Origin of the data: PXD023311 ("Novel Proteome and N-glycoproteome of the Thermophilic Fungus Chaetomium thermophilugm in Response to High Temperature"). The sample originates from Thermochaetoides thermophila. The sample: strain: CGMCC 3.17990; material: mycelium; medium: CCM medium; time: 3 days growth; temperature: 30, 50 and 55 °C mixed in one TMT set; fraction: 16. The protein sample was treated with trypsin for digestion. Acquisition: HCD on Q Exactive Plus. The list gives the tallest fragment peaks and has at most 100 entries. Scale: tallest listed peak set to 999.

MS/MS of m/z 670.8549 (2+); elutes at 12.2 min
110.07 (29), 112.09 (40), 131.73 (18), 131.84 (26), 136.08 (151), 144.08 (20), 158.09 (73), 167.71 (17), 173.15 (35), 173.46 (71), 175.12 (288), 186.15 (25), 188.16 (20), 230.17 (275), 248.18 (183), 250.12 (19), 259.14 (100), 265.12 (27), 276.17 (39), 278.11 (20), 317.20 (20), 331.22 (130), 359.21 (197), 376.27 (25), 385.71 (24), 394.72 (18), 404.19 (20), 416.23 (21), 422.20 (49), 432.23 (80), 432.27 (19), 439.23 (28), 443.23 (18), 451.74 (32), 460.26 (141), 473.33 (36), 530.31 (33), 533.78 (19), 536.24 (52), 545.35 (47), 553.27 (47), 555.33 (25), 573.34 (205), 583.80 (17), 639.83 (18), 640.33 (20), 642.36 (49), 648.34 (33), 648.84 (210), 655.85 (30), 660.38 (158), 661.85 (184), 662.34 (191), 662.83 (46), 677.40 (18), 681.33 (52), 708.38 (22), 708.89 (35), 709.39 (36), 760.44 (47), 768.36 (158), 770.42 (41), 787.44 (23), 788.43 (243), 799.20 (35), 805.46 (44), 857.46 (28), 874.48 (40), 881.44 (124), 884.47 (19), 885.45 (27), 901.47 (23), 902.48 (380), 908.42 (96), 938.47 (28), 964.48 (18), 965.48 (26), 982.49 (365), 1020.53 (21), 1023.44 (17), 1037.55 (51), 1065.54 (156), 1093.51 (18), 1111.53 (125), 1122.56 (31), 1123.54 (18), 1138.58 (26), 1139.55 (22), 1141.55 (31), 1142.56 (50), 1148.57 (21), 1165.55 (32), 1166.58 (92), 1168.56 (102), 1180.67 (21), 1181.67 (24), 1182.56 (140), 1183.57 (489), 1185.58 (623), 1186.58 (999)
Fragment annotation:
| m/z | ion |
|---|---|
| 112.09 | imm. R-NH3 |
| 136.08 | imm. Y |
| 158.09 | y1-NH3 |
| 175.12 | y1 |
| 230.17 | tag ion |
| 250.12 | int NY-CO |
| 259.14 | y2-NH3 |
| 265.12 | int YT |
| 276.17 | y2 |
| 278.11 | int NY |
| 331.22 | a1 |
| 359.21 | b1 |
| 422.20 | y3-NH3 |
| 432.27 | a2 |
| 439.23 | y3 |
| 443.23 | int LSQN |
| 460.26 | b2 |
| 536.24 | y4-NH3 |
| 545.35 | a3 |
| 553.27 | y4 |
| 555.33 | b3-H2O |
| 573.34 | b3 |
| 642.36 | b4-H2O |
| 660.38 | b4 |
| 661.85 | precursor-H2O++ |
| 662.34 | precursor-NH3++ |
| 681.33 | y5 |
| 760.44 | a5 |
| 768.36 | y6 |
| 770.42 | b5-H2O |
| 788.43 | b5 |
| 874.48 | a6 |
| 881.44 | y7 |
| 884.47 | b6-H2O |
| 885.45 | b6-NH3 |
| 902.48 | b6 |
| 964.48 | y8-H2O |
| 982.49 | y8 |
| 1037.55 | a7 |
| 1065.54 | b7 |
| 1138.58 | a8 |
| 1148.57 | b8-H2O |
| 1166.58 | b8 |
Suggested sequence: (tmt)-ETLSQNYTR 99%
Monoisotopic mass: 1339.6935 Da
Cleavages seen: 8 of 8
Protein match: Nucleolar protein 16 (CTHT_0029200, G0S832)
Protein positions: 43-51
Residues whose order the peaks leave open: none